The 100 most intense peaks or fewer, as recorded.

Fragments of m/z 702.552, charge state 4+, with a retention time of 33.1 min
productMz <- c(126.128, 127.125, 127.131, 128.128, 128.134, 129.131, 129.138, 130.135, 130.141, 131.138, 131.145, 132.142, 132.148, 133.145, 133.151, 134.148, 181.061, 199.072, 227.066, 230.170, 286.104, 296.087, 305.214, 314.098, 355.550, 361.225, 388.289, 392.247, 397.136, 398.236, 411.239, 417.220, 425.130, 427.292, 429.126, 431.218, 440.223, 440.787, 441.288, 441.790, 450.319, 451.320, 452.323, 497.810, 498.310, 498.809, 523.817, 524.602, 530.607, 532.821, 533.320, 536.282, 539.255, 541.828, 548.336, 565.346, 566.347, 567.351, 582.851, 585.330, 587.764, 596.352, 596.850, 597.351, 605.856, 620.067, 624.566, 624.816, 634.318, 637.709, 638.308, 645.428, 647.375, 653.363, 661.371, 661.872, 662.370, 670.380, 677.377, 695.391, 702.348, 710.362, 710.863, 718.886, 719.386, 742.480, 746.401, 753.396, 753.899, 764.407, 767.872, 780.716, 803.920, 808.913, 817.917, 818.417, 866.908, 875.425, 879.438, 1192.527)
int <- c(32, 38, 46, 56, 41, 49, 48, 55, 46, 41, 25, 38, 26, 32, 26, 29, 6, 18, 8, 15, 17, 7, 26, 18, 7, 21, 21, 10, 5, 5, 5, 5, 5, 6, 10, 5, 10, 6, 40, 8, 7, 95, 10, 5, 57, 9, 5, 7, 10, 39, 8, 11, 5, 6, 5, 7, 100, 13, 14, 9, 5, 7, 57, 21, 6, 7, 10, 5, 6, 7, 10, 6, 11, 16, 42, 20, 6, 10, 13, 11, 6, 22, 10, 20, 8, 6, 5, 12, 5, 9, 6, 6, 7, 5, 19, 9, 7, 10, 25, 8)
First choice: (tmtpro)-SGK(tmtpro)NS(ph)QEDS(ph)EDS(ph)EDK(tmtpro) [very high, 98%]
Molecular formula: C86[13C]21H177N22[15N]6O52P3
Theoretical neutral mass: 2806.1806 Da
Cleavages seen: 8 of 14
Observed mass: 2806.179 Da
Order not shown by the fragments: G2-K3, S5-E7, S9-S12
Assignments: 451.320 y1, 566.347 y2, 695.391 y3, 392.247 b1, 441.288 b3++, 498.310 b4++, 710.362 b7++, 767.872 b8++, 548.336 y2-H2O, 677.377 y3-H2O, 764.407 y4-H3PO4, 879.438 y5-H3PO4, 440.223 y5-H3PO4++, 532.821 b5-H3PO4++, 596.850 b6-H3PO4++, 661.371 b7-H3PO4++, 718.886 b8-H3PO4++, 866.908 b10-H3PO4++, 305.214 whole tag, 126.128 reporter, 127.125 reporter, 127.131 reporter, 128.128 reporter, 128.134 reporter, 129.131 reporter, 129.138 reporter, 130.135 reporter, 130.141 reporter, 131.138 reporter, 131.145 reporter, 132.142 reporter, 132.148 reporter, 133.145 reporter, 133.151 reporter, 134.148 reporter, 441.790 b3++ iso1, 452.323 y1 iso1, 498.809 b4++ iso1, 533.320 b5-H3PO4++ iso1, 567.351 y2 iso1, 597.351 b6-H3PO4++ iso1, 661.872 b7-H3PO4++ iso1, 662.370 b7-H3PO4++ iso2, 710.863 b7++ iso1, 719.386 b8-H3PO4++ iso1

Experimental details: The sample is from Homo sapiens. Experimental condition: strain: HEC-50B; material: cells; time: 12 days culture; extract: phosphopeptides (Fe-NTA enrichment); mixed conditions: wild type and MAPK14 knockout, 2D monolayer and 3D spheroid; fraction: 1. The proteins were cleaved with trypsin. Fragmentation by HCD; spectra measured on Orbitrap Exploris 480.